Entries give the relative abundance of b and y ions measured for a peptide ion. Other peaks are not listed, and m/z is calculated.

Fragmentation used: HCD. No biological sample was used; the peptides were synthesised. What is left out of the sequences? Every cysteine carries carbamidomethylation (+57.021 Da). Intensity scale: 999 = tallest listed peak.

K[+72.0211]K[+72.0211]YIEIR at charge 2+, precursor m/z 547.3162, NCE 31
-----
175.119|230 <y1>
288.203|364 <y2>
401.239|250 <b2>
417.246|161 <y3>
447.258|28 <y6(2+)>
530.330|198 <y4>
564.303|140 <b3>
677.387|19 <b4>
693.393|999 <y5>
806.429|24 <b5>
893.509|315 <y6>
919.513|3 <b6>
-----

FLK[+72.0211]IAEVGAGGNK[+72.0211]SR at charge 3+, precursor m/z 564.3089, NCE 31
-----
175.119|291 <y1>
231.142|10 <b3(2+)>
261.160|46 <b2>
262.151|319 <y2>
288.659|56 <y4(2+)>
317.169|99 <y5(2+)>
345.680|114 <y6(2+)>
381.199|119 <y7(2+)>
409.709|60 <y8(2+)>
437.258|65 <b7(2+)>
459.244|10 <y9(2+)>
461.276|449 <b3>
462.267|295 <y3>
465.768|9 <b8(2+)>
501.287|26 <b9(2+)>
558.308|63 <b11(2+)>
574.360|221 <b4>
576.310|106 <y4>
615.330|53 <b12(2+)>
633.331|411 <y5>
645.397|136 <b5>
690.353|999 <y6>
715.388|28 <b13(2+)>
758.904|2 <b14(2+)>
761.390|151 <y7>
774.440|250 <b6>
818.411|419 <y8>
873.508|2 <b7>
917.480|54 <y9>
930.529|59 <b8>
1117.560|20 <y11>
1230.644|6 <y12>
-----

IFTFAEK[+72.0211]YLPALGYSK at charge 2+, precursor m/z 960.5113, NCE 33
-----
147.113|66 <y1>
234.145|104 <y2>
261.160|209 <b2>
362.207|102 <b3>
397.208|63 <y3>
454.230|327 <y4>
567.314|142 <y5>
638.351|52 <y6>
709.356|19 <b6>
735.404|999 <y7>
848.488|283 <y8>
1011.551|291 <y9>
1211.667|155 <y10>
1340.710|136 <y11>
1411.747|134 <y12>
1558.815|37 <y13>
1659.863|36 <y14>
-----

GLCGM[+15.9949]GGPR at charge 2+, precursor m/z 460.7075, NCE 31
-----
171.113|494 <b2>
175.119|260 <y1>
267.129|125 <y5(2+)>
272.172|72 <y2>
295.639|47 <y6(2+)>
329.193|84 <y3>
331.143|50 <b3>
386.215|427 <y4>
388.165|180 <b4>
432.197|14 <y8(2+)>
533.250|227 <y5>
590.271|999 <y6>
746.296|9 <b8>
-----

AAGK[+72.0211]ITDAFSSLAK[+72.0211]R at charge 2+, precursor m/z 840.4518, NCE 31
-----
143.081|266 <b2>
175.119|346 <y1>
200.103|53 <b3>
375.235|100 <y2>
400.219|999 <b4>
446.272|134 <y3>
513.303|141 <b5>
517.761|47 <b10(2+)>
559.356|85 <y4>
614.351|80 <b6>
646.388|84 <y5>
653.338|11 <b13(2+)>
729.378|25 <b7>
733.420|318 <y6>
740.904|15 <y12(2+)>
880.489|212 <y7>
947.483|70 <b9>
951.526|391 <y8>
1034.515|163 <b10>
1066.553|314 <y9>
1167.600|758 <y10>
1280.684|623 <y11>
1537.822|27 <y13>
-----

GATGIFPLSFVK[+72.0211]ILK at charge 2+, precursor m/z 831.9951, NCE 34
-----
129.066|39 <b2>
147.113|118 <y1>
230.114|110 <b3>
260.197|107 <y2>
287.135|295 <b4>
373.281|49 <y3>
400.219|201 <b5>
547.287|42 <b6>
558.855|142 <y9(2+)>
573.397|248 <y4>
632.389|46 <y10(2+)>
672.465|69 <y5>
819.534|84 <y6>
906.566|254 <y7>
1019.650|130 <y8>
1116.703|999 <y9>
1263.771|461 <y10>
1433.877|67 <y12>
-----

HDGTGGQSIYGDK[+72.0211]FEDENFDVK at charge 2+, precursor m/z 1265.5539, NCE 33
-----
147.113|427 <y1>
246.181|999 <y2>
253.093|939 <b2>
361.208|375 <y3>
508.277|443 <y4>
653.264|704 <b7>
751.362|301 <y6>
853.380|764 <b9>
1016.443|362 <b10>
1188.492|463 <b12>
1342.616|624 <y10>
1388.608|357 <b13>
-----

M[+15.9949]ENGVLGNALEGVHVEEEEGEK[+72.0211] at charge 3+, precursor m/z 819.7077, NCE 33
-----
110.071|221 <y1(2+)>
277.085|751 <b2>
391.128|338 <b3>
448.150|433 <b4>
547.218|237 <b5>
579.251|395 <y9(2+)>
657.296|202 <y11(2+)>
663.283|83 <y5>
778.360|229 <y13(2+)>
792.326|86 <y6>
813.878|236 <y14(2+)>
870.900|164 <y15(2+)>
899.411|928 <y16(2+)>
921.368|677 <y7>
955.953|824 <y17(2+)>
1005.487|130 <y18(2+)>
1020.437|538 <y8>
1033.997|164 <y19(2+)>
1091.019|151 <y20(2+)>
1157.496|999 <y9>
1256.564|179 <y10>
1313.586|661 <y11>
1442.628|493 <y12>
1555.712|348 <y13>
1626.749|113 <y14>
-----

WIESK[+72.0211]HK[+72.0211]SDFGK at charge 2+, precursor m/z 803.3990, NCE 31
-----
147.113|379 <y1>
204.134|805 <y2>
300.171|532 <b2>
351.203|999 <y3>
377.193|3 <y6(2+)>
427.214|1 <b6(2+)>
429.213|199 <b3>
445.722|9 <y7(2+)>
466.230|140 <y4>
516.245|93 <b4>
527.272|18 <b7(2+)>
545.780|16 <y8(2+)>
553.262|336 <y5>
589.296|128 <y9(2+)>
628.301|19 <b9(2+)>
653.817|340 <y10(2+)>
710.359|312 <y11(2+)>
716.361|102 <b5>
753.378|371 <y6>
853.420|138 <b6>
890.437|514 <y7>
1053.536|90 <b7>
1090.553|176 <y8>
1140.568|37 <b8>
1177.585|358 <y9>
1255.595|209 <b9>
1306.627|732 <y10>
1402.664|100 <b10>
1419.711|62 <y11>
1459.685|40 <b11>
-----